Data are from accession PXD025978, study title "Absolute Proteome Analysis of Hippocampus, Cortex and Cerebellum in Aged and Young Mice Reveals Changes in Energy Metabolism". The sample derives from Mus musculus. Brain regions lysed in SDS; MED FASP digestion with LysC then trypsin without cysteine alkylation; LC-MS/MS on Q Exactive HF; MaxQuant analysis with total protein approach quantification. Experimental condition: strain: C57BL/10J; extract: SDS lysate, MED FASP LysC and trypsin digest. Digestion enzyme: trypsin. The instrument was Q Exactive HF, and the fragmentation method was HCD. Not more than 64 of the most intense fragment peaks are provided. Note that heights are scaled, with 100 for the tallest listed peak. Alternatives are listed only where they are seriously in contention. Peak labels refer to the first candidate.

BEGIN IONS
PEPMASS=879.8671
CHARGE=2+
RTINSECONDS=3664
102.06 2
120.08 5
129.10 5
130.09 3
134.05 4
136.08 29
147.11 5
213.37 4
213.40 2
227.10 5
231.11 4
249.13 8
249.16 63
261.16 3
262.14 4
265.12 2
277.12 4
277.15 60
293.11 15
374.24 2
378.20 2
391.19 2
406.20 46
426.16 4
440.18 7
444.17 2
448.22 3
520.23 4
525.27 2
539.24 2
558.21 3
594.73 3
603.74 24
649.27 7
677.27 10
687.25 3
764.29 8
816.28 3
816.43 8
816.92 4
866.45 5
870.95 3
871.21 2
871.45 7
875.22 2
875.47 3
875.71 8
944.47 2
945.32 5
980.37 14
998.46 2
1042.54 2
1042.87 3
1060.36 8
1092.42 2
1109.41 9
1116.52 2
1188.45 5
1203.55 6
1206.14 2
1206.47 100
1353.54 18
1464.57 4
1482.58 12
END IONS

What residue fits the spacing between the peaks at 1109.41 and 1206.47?
The gap is 97.06, which matches proline (P), residue mass 97.05.

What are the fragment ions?
ion	m/z
y1	147.11
y2	262.14
y3	391.19
y4	520.23
y5	649.27
y6	764.29
y8	980.37
y9	1109.41
y10	1206.47
y10(2+)	603.74
y11	1353.54
y11(2+)	677.27
y12	1482.58
b2	277.15
b3	406.20
y1-H2O	129.10
y1-NH3	130.09
y10-H2O	1188.45
y10-H2O(2+)	594.73
y12-H2O	1464.57
a2	249.16
a3	378.20
internal PE	227.10
internal EF-CO	249.13
internal YE-CO	265.12
internal EF	277.12
internal YE	293.11
internal YEF	440.18
internal PETDD	558.21
internal PETDDE	687.25
E immonium	102.06
F immonium	120.08
Y immonium	136.08

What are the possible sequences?
IYEFPETDDEEEN[+0.9840]K
How sure: high

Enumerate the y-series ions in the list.
y1, y2, y3, y4, y5, y6, y8, y9, y10, y11 and y12.

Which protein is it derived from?
Septin-7 (Septin7, O55131), residues 221 to 234.